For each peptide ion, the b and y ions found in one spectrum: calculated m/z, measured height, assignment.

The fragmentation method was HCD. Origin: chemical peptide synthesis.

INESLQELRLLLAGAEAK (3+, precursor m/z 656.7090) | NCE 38
147.113 / 51 = y1
218.150 / 100 = y2
228.134 / 53 = b2
330.190 / 3 = y7(2+)
347.193 / 19 = y3
357.177 / 12 = b3
418.230 / 14 = y4
444.209 / 4 = b4
475.251 / 38 = y5
521.324 / 3 = y10(2+)
542.293 / 6 = b9(2+)
546.288 / 43 = y6
577.866 / 15 = y11(2+)
598.835 / 6 = b10(2+)
642.388 / 12 = y12(2+)
655.377 / 2 = b11(2+)
659.372 / 28 = y7
706.417 / 32 = y13(2+)
762.959 / 24 = y14(2+)
772.456 / 8 = y8
806.475 / 39 = y15(2+)
870.996 / 35 = y16(2+)
875.989 / 5 = b16(2+)
885.540 / 6 = y9
911.507 / 2 = b17(2+)
928.018 / 34 = y17(2+)
1041.641 / 4 = y10
1083.579 / 9 = b9
1154.726 / 8 = y11
1196.663 / 14 = b10
1283.768 / 9 = y12
1309.747 / 10 = b11
1411.827 / 5 = y13

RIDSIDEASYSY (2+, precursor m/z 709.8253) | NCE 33
182.081 / 73 = y1
269.113 / 100 = y2
270.192 / 2 = b2
350.685 / 3 = b6(2+)
385.219 / 20 = b3
415.206 / 9 = b7(2+)
432.177 / 5 = y3
450.725 / 6 = b8(2+)
472.251 / 8 = b4
494.241 / 6 = b9(2+)
585.336 / 26 = b5
619.288 / 3 = b11(2+)
700.362 / 75 = b6
829.405 / 63 = b7
900.442 / 51 = b8
987.474 / 79 = b9
1150.537 / 32 = b10
1237.570 / 7 = b11

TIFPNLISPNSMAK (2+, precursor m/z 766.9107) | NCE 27
147.113 / 2 = y1
215.139 / 44 = b2
218.150 / 2 = y2
349.190 / 1 = y3
362.207 / 10 = b3
436.222 / 1 = y4
459.260 / 1 = b4
537.784 / 1 = y10(2+)
550.265 / 1 = y5
573.303 / 1 = b5
586.311 / 89 = y11(2+)
647.318 / 18 = y6
659.845 / 100 = y12(2+)
686.387 / 6 = b6
734.350 / 51 = y7
799.471 / 2 = b7
847.434 / 38 = y8
886.503 / 1 = b8
960.518 / 13 = y9
1074.561 / 12 = y10
1171.614 / 70 = y11
1318.682 / 14 = y12

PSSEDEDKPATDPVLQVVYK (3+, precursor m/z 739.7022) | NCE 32
147.113 / 43 = y1
185.092 / 77 = b2
272.124 / 20 = b3
310.176 / 90 = y2
401.167 / 26 = b4
409.245 / 27 = y3
473.292 / 36 = y8(2+)
508.313 / 23 = y4
516.194 / 27 = b5
636.765 / 62 = b12(2+)
645.236 / 7 = b6
665.374 / 18 = y12(2+)
685.291 / 9 = b13(2+)
729.422 / 16 = y13(2+)
734.826 / 29 = b14(2+)
749.456 / 42 = y6
760.263 / 27 = b7
848.524 / 12 = y7
855.397 / 21 = b16(2+)
888.358 / 27 = b8
908.970 / 13 = y16(2+)
945.577 / 100 = y8
973.491 / 12 = y17(2+)
1017.007 / 24 = y18(2+)
1060.523 / 50 = y19(2+)
1161.651 / 16 = y10
1232.688 / 11 = y11
1272.523 / 13 = b12
1329.741 / 50 = y12

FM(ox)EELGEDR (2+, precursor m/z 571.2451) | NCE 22
175.119 / 6 = y1
290.146 / 13 = y2
295.111 / 60 = b2
419.188 / 5 = y3
424.154 / 16 = b3
476.210 / 48 = y4
497.711 / 30 = y8(2+)
553.196 / 20 = b4
589.294 / 33 = y5
666.280 / 12 = b5
718.337 / 23 = y6
723.302 / 1 = b6
847.379 / 100 = y7
852.344 / 3 = b7
967.371 / 1 = b8
994.415 / 6 = y8

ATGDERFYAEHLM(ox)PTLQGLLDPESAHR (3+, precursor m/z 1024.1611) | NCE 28
175.119 / 12 = y1
470.247 / 5 = y4
630.284 / 3 = b6
639.281 / 28 = b11(2+)
695.823 / 16 = b12(2+)
696.342 / 100 = y6
767.405 / 19 = y14(2+)
769.341 / 74 = b13(2+)
811.369 / 18 = y7
840.922 / 10 = y15(2+)
868.391 / 11 = b15(2+)
897.464 / 7 = y16(2+)
924.453 / 19 = y8
924.933 / 14 = b16(2+)
965.994 / 7 = y17(2+)
988.962 / 15 = b17(2+)
1017.473 / 11 = b18(2+)
1037.537 / 5 = y9
1074.015 / 11 = b19(2+)
1094.559 / 27 = y10
1130.557 / 8 = b20(2+)
1140.496 / 14 = b10
1188.070 / 35 = b21(2+)
1222.617 / 17 = y11
1277.555 / 10 = b11
1335.702 / 8 = y12
1390.639 / 14 = b12
1533.802 / 31 = y14
1537.674 / 10 = b13

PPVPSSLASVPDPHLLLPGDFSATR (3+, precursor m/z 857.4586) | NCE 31
175.119 / 12 = y1
195.113 / 4 = b2
294.181 / 17 = b3
478.266 / 4 = b5
581.304 / 14 = y5
663.862 / 10 = y12(2+)
678.382 / 9 = b7
691.359 / 39 = b14(2+)
712.388 / 66 = y13(2+)
747.901 / 21 = b15(2+)
749.419 / 8 = b8
753.353 / 5 = y7
804.443 / 20 = b16(2+)
818.428 / 14 = y15(2+)
836.451 / 12 = b9
850.405 / 100 = y8
860.985 / 13 = b17(2+)
935.520 / 16 = b10
963.489 / 34 = y9
1069.070 / 8 = b21(2+)
1076.573 / 32 = y10
1112.586 / 9 = b22(2+)
1147.599 / 72 = b12
1189.658 / 25 = y11

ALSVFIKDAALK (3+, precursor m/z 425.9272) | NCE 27
147.113 / 13 = y1
185.128 / 22 = b2
259.153 / 1 = y5(2+)
260.197 / 6 = y2
272.160 / 1 = b3
323.200 / 2 = y6(2+)
331.234 / 2 = y3
371.229 / 1 = b4
379.742 / 3 = y7(2+)
380.242 / 1 = b7(2+)
402.271 / 10 = y4
453.276 / 62 = y8(2+)
473.274 / 1 = b9(2+)
502.811 / 14 = y9(2+)
508.792 / 1 = b10(2+)
517.298 / 10 = y5
518.297 / 2 = b5
546.327 / 100 = y10(2+)
602.869 / 18 = y11(2+)
645.393 / 19 = y6
758.477 / 13 = y7
759.476 / 6 = b7
874.503 / 1 = b8
905.545 / 20 = y8
945.540 / 2 = b9
1004.614 / 1 = y9
1016.578 / 1 = b10
1091.646 / 1 = y10

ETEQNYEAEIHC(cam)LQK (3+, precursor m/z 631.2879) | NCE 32
147.113 / 72 = y1
231.098 / 19 = b2
275.171 / 19 = y2
343.176 / 17 = y5(2+)
388.255 / 15 = y3
399.718 / 20 = y6(2+)
464.239 / 9 = y7(2+)
499.758 / 64 = y8(2+)
548.286 / 59 = y4
564.279 / 49 = y9(2+)
645.811 / 60 = y10(2+)
685.345 / 100 = y5
702.832 / 49 = y11(2+)
766.862 / 8 = y12(2+)
798.429 / 50 = y6
831.383 / 10 = y13(2+)
927.472 / 41 = y7
998.509 / 69 = y8
1127.551 / 40 = y9
1290.615 / 13 = y10
1404.658 / 5 = y11

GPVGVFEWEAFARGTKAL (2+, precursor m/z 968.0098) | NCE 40
132.102 / 4 = y1
155.081 / 100 = b2
254.150 / 42 = b3
311.171 / 52 = b4
331.234 / 7 = y3
410.240 / 11 = b5
489.303 / 6 = y5
645.404 / 11 = y6
716.441 / 14 = y7
863.510 / 15 = y8
934.547 / 39 = y9
1063.589 / 32 = y10
1249.669 / 45 = y11
1378.711 / 30 = y12
1525.780 / 43 = y13
1624.848 / 4 = y14
1681.870 / 13 = y15
1780.938 / 5 = y16

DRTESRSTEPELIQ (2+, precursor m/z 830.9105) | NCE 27
147.076 / 8 = y1
260.160 / 6 = y2
272.135 / 4 = b2
373.183 / 2 = b3
373.245 / 1 = y3
502.226 / 15 = b4
531.744 / 19 = b9(2+)
580.271 / 1 = b10(2+)
599.340 / 18 = y5
644.792 / 24 = b11(2+)
701.334 / 16 = b12(2+)
745.359 / 3 = b6
757.876 / 48 = b13(2+)
773.397 / 100 = y13(2+)
1062.481 / 10 = b9
1159.595 / 11 = y10
1288.638 / 2 = y11
1389.686 / 4 = y12

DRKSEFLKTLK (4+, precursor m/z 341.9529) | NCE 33
147.113 / 100 = y1
181.126 / 7 = y3(2+)
200.619 / 1 = b3(2+)
244.135 / 10 = b4(2+)
245.173 / 2 = y4(2+)
260.197 / 48 = y2
272.135 / 19 = b2
301.715 / 2 = y5(2+)
308.656 / 16 = b5(2+)
361.245 / 47 = y3
369.205 / 13 = b9(3+)
375.250 / 7 = y6(2+)
382.190 / 26 = b6(2+)
400.230 / 20 = b3
406.900 / 2 = b10(3+)
417.259 / 2 = y10(3+)
438.732 / 6 = b7(2+)
483.287 / 3 = y8(2+)
487.262 / 5 = b4
489.340 / 15 = y4
502.780 / 7 = b8(2+)
553.304 / 5 = b9(2+)
602.424 / 6 = y5
616.305 / 30 = b5
749.492 / 1 = y6
763.373 / 21 = b6
876.457 / 10 = b7

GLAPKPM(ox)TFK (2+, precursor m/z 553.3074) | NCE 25
147.113 / 10 = y1
171.113 / 45 = b2
242.150 / 24 = b3
294.181 / 4 = y2
339.203 / 1 = b4
384.210 / 4 = y6(2+)
395.229 / 1 = y3
406.720 / 1 = b8(2+)
432.736 / 100 = y7(2+)
468.255 / 74 = y8(2+)
524.797 / 2 = y9(2+)
542.264 / 1 = y4
639.317 / 26 = y5
711.386 / 1 = b7
767.412 / 5 = y6
812.433 / 3 = b8
864.465 / 57 = y7
935.502 / 11 = y8
959.502 / 5 = b9